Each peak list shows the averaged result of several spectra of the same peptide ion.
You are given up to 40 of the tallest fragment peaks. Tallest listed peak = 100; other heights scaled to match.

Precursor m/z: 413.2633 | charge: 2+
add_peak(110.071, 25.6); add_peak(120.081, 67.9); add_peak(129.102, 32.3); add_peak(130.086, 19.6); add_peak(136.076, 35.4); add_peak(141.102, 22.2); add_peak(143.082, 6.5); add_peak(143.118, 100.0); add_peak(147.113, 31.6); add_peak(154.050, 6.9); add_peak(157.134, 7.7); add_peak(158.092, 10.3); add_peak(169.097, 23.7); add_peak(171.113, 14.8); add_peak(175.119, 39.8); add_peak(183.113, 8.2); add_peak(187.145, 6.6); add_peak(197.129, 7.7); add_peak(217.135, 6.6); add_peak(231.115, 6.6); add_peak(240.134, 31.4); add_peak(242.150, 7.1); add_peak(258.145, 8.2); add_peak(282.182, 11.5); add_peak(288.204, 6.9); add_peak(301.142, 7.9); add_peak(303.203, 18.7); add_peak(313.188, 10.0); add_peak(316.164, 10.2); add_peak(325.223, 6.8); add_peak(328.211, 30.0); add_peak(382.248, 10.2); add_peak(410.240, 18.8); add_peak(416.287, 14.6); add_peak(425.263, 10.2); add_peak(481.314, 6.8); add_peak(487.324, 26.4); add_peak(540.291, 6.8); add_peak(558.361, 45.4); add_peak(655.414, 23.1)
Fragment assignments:
- y1, 147.113
- y3, 303.203
- y4, 416.287
- y5, 487.324
- y6, 558.361
- y7, 655.414
- y7^2, 328.211
- b2, 171.113
- b5, 410.240
- y1-H2O, 129.102
- y1-NH3, 130.086
- a2, 143.118
- a5, 382.248
- PA-CO internal, 141.102
- AA internal, 143.082
- PA internal, 169.097
- PAA internal, 240.134
- ALG internal, 242.150
- LPA internal, 282.182
- AALG internal, 313.188
Possible identities:
- GLPAALGVK [near certain]
PTMs: none
Elemental formula: C38H68N10O10
Calculated monoisotopic mass: 824.5120 Da
Bond coverage: 6 of 8
Protein: Acetolactate synthase isozyme 3 large subunit (ilvI, P00893)
Residues: 426-434
Organism: Escherichia coli
Residues whose order the peaks leave open: G1-L2, G7-V8

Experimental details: The sample originates from Escherichia coli. Fragmentation was done with HCD.